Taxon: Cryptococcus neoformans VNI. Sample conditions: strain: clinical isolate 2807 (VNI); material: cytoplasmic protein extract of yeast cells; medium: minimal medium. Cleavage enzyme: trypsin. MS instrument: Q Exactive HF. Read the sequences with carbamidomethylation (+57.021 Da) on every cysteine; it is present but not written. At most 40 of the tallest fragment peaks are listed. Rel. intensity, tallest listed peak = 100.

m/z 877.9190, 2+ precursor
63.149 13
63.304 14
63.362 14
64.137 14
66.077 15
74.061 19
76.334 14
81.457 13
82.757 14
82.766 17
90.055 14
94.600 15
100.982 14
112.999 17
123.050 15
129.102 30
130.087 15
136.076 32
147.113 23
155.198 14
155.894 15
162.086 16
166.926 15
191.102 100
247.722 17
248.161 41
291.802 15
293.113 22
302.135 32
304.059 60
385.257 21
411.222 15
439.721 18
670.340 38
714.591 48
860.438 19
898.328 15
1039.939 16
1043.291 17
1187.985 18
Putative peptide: GEGSWSRPLDSATYTK
Posterior probability: 90%
Formula: C76H115N21O27 | Calculated monoisotopic mass: 1753.8271 Da | Precursor error: -2.1 ppm | Intensity explained: 24% | Cleavages seen: 4 of 15 | Protein match: 3'(2'),5'-bisphosphate nucleotidase (CNAG_07354, J9VIS3) | Protein's organism: Cryptococcus neoformans | Order not fixed by the main ion series: G1-D10, S11-T13
Labelled peaks: 74.06 is T immonium, 129.10 is y1-H2O, 130.09 is y1-NH3, 136.08 is Y immonium, 147.11 is y1, 248.16 is y2, 411.22 is y3, 670.34 is y6